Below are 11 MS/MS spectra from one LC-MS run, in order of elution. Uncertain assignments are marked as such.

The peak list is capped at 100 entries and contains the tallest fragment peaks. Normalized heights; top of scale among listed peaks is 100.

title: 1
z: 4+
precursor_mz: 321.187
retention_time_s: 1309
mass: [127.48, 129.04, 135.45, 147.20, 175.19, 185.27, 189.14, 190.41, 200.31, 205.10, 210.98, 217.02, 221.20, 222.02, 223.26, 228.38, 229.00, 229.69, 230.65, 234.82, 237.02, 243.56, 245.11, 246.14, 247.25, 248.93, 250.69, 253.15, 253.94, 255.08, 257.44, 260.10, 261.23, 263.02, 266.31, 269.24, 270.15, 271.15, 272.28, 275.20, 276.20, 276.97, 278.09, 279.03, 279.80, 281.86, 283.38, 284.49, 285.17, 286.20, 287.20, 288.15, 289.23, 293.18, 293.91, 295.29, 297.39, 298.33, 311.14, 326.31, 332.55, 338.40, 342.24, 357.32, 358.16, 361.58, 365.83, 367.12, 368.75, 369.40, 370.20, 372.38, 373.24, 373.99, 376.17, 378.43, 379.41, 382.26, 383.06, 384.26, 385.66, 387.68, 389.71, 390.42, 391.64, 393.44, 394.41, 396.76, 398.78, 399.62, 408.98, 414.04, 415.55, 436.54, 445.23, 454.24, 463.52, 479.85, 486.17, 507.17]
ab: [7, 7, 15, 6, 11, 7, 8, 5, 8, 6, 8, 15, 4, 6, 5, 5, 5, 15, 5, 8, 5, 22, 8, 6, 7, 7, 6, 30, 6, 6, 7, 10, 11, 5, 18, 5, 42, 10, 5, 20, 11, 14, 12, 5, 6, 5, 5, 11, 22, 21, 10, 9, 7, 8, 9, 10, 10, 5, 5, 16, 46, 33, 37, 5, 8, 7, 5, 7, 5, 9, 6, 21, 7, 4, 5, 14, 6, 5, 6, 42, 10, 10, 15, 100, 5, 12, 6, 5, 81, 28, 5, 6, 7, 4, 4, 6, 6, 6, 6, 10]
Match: LRSEIDH[+57.0215]VKK (low); alternatively LRSEID[+57.0215]HVKK (very low); alternatively LRSEIDHVK[+57.0215]K (very low)
These differ only in where the modification sits.
Ions assigned (first sequence): 147.20 is y1, 270.15 is b2, 275.20 is y2, 338.40 is y8+++, 342.24 is y5++, 390.42 is y9+++, 398.78 is y6++

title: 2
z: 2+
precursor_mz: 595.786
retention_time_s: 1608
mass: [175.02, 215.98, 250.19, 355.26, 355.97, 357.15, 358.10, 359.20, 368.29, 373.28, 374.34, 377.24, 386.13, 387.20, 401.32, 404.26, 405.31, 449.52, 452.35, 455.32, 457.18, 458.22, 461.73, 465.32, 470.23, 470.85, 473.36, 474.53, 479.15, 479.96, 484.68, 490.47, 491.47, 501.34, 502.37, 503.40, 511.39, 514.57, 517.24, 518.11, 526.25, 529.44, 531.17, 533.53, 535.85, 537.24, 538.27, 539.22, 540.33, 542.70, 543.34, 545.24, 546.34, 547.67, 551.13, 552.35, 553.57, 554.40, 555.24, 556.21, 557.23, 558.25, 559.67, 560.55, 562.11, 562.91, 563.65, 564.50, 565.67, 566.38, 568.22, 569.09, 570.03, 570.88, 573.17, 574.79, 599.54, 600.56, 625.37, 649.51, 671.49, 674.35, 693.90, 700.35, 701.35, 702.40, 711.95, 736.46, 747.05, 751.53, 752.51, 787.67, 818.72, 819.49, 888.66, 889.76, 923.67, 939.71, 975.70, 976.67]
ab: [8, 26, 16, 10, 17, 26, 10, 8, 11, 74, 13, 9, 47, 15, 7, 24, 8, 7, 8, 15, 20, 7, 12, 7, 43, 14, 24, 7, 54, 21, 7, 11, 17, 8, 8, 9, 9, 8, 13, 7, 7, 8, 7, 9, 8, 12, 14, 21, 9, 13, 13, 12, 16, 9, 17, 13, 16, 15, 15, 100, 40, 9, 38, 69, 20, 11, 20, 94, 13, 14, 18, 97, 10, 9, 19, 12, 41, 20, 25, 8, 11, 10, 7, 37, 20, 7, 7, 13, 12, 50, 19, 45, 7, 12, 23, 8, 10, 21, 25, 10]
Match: [+57.0215]-ASSTSTPEPTR (medium)
Ions assigned: 175.02 is y1, 373.28 is y3, 374.34 is y3 isotope, 404.26 is b4, 405.31 is b4 isotope, 473.36 is b5-H2O, 474.53 is b5-H2O isotope, 491.47 is b5, 599.54 is y5, 600.56 is y5 isotope, 671.49 is b7-H2O, 700.35 is y6, 701.35 is y6 isotope, 787.67 is y7, 818.72 is b8, 888.66 is y8, 889.76 is y8 isotope, 975.70 is y9, 976.67 is y9 isotope

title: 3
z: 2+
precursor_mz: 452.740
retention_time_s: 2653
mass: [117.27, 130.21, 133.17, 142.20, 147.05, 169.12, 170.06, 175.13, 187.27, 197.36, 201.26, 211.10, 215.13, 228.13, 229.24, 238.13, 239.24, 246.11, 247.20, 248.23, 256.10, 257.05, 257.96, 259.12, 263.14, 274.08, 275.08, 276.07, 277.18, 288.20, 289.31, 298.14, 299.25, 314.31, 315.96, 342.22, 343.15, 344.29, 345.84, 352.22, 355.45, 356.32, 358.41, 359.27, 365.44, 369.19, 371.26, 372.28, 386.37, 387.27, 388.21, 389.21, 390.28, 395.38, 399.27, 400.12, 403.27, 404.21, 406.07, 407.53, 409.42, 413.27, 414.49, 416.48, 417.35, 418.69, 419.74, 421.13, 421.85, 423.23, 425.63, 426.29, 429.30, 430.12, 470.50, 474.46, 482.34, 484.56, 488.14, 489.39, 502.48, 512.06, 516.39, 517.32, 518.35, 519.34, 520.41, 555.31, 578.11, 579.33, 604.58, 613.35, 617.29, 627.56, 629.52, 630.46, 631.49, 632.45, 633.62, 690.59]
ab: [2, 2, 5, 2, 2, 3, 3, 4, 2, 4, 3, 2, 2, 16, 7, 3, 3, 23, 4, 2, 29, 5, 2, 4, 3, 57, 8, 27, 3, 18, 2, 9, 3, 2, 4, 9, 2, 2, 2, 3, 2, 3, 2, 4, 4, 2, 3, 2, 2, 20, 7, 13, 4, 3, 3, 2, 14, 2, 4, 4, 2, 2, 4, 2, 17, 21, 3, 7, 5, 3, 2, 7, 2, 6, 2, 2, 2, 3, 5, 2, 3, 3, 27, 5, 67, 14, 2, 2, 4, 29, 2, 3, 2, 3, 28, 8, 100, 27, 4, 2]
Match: [+43.0058]-TEITELR (fairly high)
Ions assigned: 175.13 is y1, 246.11 is a2, 256.10 is b2-H2O, 274.08 is b2, 288.20 is y2, 359.27 is a3, 387.27 is b3, 388.21 is b3 isotope, 417.35 is y3, 518.35 is y4, 519.34 is y4 isotope, 631.49 is y5, 632.45 is y5 isotope

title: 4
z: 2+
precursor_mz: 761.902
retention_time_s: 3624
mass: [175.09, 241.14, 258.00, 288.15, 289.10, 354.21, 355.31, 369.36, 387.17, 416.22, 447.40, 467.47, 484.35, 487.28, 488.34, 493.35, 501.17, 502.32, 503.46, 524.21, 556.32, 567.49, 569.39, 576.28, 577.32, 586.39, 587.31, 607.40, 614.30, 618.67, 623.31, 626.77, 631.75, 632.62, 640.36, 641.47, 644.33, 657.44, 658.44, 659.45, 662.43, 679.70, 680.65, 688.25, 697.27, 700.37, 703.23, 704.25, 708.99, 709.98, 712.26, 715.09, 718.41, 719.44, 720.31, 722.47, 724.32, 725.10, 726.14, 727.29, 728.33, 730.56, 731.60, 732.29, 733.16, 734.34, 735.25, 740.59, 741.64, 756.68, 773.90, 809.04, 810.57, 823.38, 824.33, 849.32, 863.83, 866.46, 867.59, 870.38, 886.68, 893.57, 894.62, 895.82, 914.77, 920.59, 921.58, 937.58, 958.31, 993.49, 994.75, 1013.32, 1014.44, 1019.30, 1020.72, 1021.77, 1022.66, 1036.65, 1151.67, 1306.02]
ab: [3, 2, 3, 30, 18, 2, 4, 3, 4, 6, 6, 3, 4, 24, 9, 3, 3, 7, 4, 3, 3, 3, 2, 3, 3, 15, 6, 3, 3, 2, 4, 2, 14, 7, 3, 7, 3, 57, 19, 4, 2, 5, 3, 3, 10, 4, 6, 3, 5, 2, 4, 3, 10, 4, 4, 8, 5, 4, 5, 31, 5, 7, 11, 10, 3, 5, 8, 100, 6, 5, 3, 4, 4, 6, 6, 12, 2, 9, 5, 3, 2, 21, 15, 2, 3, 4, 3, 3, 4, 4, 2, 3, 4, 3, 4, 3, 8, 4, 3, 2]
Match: [+43.0058]-SLQEEHVAVAQLR (medium)
Ions assigned: 175.09 is y1, 288.15 is y2, 354.21 is b3-H2O, 416.22 is y3, 487.28 is y4, 488.34 is y4 isotope, 501.17 is b4, 569.39 is y5-NH3, 586.39 is y5, 587.31 is y5 isotope, 657.44 is y6, 658.44 is y6 isotope, 697.27 is y12++, 849.32 is b7-NH3, 866.46 is b7, 867.59 is b7 isotope, 893.57 is y8, 894.62 is y8 isotope, 937.58 is b8, 1022.66 is y9, 1036.65 is b9, 1151.67 is y10

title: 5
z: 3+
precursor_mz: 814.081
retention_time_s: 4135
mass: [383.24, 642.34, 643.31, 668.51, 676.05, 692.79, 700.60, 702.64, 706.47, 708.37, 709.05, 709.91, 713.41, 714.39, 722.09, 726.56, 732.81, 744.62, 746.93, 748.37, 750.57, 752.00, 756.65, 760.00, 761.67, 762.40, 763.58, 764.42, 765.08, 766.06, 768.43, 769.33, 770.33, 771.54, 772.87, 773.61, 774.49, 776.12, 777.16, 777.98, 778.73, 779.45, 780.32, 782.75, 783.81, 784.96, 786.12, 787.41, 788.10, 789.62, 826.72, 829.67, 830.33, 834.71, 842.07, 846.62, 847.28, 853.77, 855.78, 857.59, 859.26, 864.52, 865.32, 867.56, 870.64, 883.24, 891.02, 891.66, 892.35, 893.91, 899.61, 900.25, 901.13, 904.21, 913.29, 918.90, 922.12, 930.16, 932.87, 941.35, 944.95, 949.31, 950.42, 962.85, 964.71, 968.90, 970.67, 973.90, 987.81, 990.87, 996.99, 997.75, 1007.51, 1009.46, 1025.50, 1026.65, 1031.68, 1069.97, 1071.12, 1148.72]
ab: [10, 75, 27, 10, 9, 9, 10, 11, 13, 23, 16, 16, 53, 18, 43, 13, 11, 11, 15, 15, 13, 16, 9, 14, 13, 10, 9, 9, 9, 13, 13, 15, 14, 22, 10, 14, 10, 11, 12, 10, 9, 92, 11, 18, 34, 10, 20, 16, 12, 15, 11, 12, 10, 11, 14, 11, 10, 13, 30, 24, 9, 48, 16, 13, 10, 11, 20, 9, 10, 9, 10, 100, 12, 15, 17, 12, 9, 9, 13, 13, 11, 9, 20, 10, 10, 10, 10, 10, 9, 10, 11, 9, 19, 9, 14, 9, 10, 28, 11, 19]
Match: RQQQLAGN[+0.9840]GAPFEESLAPLQER (low); alternatively RQ[+0.9840]QQLAGNGAPFEESLAPLQER (very low); alternatively RQQ[+0.9840]QLAGNGAPFEESLAPLQER (very low); alternatively RQQQ[+0.9840]LAGNGAPFEESLAPLQER (very low)
These differ only in where the modification sits.
Ions assigned (first sequence): 642.34 is y5, 643.31 is y5 isotope, 708.37 is y12++ or b6-NH3, 713.41 is y6, 714.39 is y6 isotope, 864.52 is b16++, 893.91 is y17++, 900.25 is b17++

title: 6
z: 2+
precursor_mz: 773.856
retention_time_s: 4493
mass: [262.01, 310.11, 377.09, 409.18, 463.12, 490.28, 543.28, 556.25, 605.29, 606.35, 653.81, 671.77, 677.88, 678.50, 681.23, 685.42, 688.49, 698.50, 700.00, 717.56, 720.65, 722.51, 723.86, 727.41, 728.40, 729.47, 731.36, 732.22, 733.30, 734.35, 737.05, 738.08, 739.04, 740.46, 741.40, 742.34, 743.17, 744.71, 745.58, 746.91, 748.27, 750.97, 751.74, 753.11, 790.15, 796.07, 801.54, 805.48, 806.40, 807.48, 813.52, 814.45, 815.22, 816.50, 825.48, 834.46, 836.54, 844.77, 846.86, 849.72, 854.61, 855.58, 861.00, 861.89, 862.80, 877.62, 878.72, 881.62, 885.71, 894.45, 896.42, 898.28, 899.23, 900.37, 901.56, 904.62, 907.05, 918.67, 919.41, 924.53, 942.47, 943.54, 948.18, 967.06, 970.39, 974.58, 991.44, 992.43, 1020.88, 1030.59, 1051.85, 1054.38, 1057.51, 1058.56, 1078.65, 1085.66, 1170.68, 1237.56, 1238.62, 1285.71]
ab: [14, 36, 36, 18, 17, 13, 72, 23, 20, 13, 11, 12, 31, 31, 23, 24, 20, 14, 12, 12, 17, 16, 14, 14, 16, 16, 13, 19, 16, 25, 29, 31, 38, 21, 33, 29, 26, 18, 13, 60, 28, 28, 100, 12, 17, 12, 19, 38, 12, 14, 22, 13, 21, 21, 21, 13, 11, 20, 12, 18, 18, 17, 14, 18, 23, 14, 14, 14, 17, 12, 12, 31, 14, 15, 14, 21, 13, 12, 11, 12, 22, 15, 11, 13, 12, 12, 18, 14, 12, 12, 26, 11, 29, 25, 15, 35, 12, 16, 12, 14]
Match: [+57.0215]-FGDLDEQEFVYK (medium)
Ions assigned: 262.01 is b2, 310.11 is y2, 377.09 is b3, 409.18 is y3, 490.28 is b4, 556.25 is y4, 605.29 is b5, 685.42 is y5, 734.35 is b6, 813.52 is y6, 814.45 is y6 isotope, 942.47 is y7, 943.54 is y7 isotope, 991.44 is b8, 992.43 is b8 isotope, 1057.51 is y8, 1170.68 is y9, 1237.56 is b10, 1238.62 is b10 isotope, 1285.71 is y10

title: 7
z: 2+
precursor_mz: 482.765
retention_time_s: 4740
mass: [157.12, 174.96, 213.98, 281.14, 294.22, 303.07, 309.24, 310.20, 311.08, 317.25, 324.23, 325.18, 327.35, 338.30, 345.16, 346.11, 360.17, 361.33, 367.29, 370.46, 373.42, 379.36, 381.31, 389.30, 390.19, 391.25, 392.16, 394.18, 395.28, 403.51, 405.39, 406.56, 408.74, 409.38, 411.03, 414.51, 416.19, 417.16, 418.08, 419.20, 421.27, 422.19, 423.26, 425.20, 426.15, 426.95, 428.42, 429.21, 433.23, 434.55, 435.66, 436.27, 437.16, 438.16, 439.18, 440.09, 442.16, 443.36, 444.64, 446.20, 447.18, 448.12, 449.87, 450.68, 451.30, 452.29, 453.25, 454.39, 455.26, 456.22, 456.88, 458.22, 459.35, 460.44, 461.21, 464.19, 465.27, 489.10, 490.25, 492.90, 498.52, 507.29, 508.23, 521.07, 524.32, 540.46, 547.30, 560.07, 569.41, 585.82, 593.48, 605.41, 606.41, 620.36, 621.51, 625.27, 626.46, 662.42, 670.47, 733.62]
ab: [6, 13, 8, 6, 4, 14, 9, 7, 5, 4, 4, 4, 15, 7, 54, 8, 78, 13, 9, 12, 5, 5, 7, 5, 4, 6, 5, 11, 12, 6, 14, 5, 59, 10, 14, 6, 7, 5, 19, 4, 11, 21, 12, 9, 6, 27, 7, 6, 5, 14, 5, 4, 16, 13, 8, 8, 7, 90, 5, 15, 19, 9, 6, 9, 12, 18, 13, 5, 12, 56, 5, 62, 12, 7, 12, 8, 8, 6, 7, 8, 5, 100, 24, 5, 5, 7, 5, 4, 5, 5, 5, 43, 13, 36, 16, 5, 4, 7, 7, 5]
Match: [+43.0058]-STLLFGQR (fairly high)
Ions assigned: 157.12 is y1-H2O, 174.96 is y1, 213.98 is b2-H2O, 303.07 is y2, 317.25 is a3, 345.16 is b3, 360.17 is y3, 361.33 is y3 isotope, 367.29 is y6++, 458.22 is b4, 459.35 is b4 isotope, 490.25 is y4-NH3, 507.29 is y4, 508.23 is y4 isotope, 605.41 is b5, 606.41 is b5 isotope, 620.36 is y5, 621.51 is y5 isotope, 662.42 is b6

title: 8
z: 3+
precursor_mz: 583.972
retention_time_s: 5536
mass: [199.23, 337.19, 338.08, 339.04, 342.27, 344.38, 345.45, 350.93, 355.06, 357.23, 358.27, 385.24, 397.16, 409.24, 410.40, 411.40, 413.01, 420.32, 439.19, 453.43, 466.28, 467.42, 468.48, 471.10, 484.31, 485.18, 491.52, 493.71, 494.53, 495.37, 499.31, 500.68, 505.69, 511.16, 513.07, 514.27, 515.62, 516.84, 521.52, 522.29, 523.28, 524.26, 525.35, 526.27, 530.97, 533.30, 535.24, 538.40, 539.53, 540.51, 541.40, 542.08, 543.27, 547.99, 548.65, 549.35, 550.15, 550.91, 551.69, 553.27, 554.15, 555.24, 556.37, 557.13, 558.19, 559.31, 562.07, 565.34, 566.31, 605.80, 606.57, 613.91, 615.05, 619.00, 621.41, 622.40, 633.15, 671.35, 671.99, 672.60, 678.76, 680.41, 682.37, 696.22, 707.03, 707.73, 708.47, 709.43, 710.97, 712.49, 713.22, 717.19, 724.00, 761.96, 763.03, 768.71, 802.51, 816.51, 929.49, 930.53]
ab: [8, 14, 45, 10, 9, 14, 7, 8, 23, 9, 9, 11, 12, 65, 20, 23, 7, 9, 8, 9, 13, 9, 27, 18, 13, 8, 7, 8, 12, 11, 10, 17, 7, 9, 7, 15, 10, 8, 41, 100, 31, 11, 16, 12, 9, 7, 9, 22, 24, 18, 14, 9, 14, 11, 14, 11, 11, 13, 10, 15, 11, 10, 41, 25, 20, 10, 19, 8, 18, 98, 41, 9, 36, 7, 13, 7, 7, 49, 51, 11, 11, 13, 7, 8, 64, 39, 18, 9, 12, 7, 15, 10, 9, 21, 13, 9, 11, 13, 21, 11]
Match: [+57.0215]-GLGTDEDAIISVLAYR (medium)
Ions assigned: 338.08 is y2, 409.24 is y3, 410.40 is y3 isotope, 521.52 is b10++, 522.29 is y4, 523.28 is y4 isotope, 556.37 is b11-H2O++, 565.34 is b11++, 605.80 is b12-H2O++, 615.05 is b12++, 621.41 is y5, 671.35 is b13++, 707.03 is b14++, 708.47 is y6, 709.43 is y6 isotope, 761.96 is y14++, 929.49 is b9, 930.53 is b9 isotope

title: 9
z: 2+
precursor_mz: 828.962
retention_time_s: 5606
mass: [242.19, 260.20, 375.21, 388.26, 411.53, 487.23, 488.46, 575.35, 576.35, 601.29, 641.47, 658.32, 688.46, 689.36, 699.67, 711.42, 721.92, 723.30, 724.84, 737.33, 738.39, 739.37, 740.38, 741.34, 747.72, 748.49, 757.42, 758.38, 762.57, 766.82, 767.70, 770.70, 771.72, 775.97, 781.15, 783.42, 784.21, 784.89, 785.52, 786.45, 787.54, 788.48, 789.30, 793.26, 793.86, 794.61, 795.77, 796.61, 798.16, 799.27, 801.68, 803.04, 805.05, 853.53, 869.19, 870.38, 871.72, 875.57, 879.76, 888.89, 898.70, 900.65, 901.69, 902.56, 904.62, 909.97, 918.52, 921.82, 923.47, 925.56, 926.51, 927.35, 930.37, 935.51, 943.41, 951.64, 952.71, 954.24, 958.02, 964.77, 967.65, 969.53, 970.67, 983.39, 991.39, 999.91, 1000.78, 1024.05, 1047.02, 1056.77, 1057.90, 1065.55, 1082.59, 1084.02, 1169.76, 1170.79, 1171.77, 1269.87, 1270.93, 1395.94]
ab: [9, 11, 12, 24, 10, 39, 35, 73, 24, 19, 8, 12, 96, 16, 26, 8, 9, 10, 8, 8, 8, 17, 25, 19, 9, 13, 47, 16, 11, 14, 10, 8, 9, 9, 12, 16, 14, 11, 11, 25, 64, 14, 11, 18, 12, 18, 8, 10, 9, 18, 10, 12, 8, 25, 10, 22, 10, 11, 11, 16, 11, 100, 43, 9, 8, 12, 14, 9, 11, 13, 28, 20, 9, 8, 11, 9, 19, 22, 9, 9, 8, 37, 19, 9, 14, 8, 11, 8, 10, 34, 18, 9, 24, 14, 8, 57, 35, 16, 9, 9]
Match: [+57.0215]-SDQVNGVLVLSLLDK (low); alternatively SD[+57.0215]QVNGVLVLSLLDK (very low)
These differ only in where the modification sits.
Ions assigned (first sequence): 242.19 is b2-H2O, 260.20 is b2, 375.21 is y3, 388.26 is b3, 487.23 is b4, 575.35 is y5, 576.35 is y5 isotope, 601.29 is b5, 658.32 is b6, 688.46 is y6, 689.36 is y6 isotope, 699.67 is y13++, 739.37 is b7-H2O, 740.38 is b7-NH3, 757.42 is b7, 758.38 is b7 isotope, 787.54 is y7, 788.48 is y7 isotope, 870.38 is b8, 900.65 is y8, 901.69 is y8 isotope, 969.53 is b9, 970.67 is b9 isotope, 1056.77 is y10, 1057.90 is y10 isotope, 1065.55 is b10-NH3, 1082.59 is b10, 1170.79 is y11, 1171.77 is y11 isotope, 1269.87 is y12, 1270.93 is y12 isotope

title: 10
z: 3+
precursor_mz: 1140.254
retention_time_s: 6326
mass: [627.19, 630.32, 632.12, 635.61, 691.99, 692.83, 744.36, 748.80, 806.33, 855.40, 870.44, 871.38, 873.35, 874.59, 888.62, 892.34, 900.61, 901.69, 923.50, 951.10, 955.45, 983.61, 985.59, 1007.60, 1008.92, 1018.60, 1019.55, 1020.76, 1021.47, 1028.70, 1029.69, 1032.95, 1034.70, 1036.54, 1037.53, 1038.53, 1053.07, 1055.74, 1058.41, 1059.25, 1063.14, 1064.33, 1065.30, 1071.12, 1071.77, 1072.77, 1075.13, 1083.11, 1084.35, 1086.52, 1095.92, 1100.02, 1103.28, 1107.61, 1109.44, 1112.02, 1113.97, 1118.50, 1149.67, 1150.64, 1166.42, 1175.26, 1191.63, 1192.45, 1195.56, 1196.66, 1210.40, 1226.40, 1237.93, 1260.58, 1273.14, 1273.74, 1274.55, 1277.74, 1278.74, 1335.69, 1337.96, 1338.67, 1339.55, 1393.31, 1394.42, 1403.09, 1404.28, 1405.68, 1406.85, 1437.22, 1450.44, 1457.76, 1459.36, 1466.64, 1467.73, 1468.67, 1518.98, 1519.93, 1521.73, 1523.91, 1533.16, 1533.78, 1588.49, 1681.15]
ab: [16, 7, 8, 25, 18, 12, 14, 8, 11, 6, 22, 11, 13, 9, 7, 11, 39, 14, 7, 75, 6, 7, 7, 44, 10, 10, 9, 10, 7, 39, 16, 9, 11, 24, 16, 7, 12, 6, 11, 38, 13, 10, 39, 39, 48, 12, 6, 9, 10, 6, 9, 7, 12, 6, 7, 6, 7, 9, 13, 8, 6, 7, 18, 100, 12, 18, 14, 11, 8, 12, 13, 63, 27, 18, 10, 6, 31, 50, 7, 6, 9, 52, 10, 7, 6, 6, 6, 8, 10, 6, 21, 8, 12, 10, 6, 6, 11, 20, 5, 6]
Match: ILQMEEEYIQQLC[+57.0215]EDIIQLKPDVVITEK as its M+1 isotope (medium); alternatively ILQMEEEYIQQLC[+57.0215]EDIIQ[+0.9840]LKPDVVITEK (very low)
The 1 Da shift has two readings: isotope or deamidation.
Ions assigned (first sequence): 635.61 is y11++, 691.99 is y12++, 744.36 is b6, 748.80 is y13++, 806.33 is y14++, 855.40 is b7-H2O, 870.44 is y15++, 873.35 is b7, 892.34 is y22+++, 900.61 is y8, 901.69 is y8 isotope, 1018.60 is b16++ or b8-H2O, 1028.70 is y9, 1029.69 is y9 isotope, 1036.54 is b8, 1037.53 is b8 isotope, 1071.12 is y18++, 1075.13 is b17++, 1149.67 is b9, 1150.64 is b9 isotope, 1191.63 is y20++, 1195.56 is b19++, 1260.58 is b10-NH3, 1273.14 is y21++, 1277.74 is b10, 1278.74 is b10 isotope, 1337.96 is y22++, 1393.31 is y23-H2O++, 1405.68 is b11, 1406.85 is b11 isotope, 1518.98 is b12, 1519.93 is b12 isotope

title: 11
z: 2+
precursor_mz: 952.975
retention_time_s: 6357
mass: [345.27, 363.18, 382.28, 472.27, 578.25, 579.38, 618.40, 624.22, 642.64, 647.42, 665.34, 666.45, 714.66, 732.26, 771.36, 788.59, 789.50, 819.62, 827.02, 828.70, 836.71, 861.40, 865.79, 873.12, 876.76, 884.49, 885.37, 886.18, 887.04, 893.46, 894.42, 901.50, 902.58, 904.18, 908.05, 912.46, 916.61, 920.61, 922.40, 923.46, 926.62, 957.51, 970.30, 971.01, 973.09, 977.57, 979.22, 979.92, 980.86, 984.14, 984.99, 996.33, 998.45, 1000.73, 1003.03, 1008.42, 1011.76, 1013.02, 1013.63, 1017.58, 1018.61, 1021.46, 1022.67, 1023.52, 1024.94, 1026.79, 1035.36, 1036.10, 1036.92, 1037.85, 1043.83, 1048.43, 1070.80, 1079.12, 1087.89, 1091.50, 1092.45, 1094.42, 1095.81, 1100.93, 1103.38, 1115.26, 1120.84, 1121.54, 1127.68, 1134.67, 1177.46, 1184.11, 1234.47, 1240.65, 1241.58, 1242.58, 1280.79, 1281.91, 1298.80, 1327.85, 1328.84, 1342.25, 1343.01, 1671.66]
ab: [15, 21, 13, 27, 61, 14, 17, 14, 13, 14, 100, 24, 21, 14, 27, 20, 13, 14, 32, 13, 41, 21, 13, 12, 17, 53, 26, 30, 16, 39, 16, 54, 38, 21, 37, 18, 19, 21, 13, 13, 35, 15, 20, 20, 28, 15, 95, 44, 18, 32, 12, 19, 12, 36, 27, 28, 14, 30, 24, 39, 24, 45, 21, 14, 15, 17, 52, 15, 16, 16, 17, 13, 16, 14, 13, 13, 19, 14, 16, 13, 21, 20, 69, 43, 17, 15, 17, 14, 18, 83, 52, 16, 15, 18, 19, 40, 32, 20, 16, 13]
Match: [+43.0058]-VVSLEAELQDISSQESK (fairly high)
Ions assigned: 363.18 is y3, 578.25 is y5, 579.38 is y5 isotope, 665.34 is y6, 666.45 is y6 isotope, 771.36 is b7, 884.49 is b8, 885.37 is b8 isotope, 893.46 is y8, 894.42 is y8 isotope, 1021.46 is y9, 1127.68 is b10, 1134.67 is y10, 1240.65 is b11, 1241.58 is b11 isotope

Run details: The sample material stems from Homo sapiens. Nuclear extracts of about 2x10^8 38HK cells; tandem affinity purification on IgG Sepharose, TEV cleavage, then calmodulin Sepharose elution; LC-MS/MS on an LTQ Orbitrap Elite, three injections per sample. Sample details: strain: 38HK (HPV38 E6/E7-transformed keratinocytes); material: nuclear protein extract; extract: tandem affinity purification (IgG then calmodulin). The enzyme used for digestion was trypsin. Acquisition details: instrument LTQ Orbitrap Elite, fragmentation CID. Fragment tolerance: 0.5 m/z.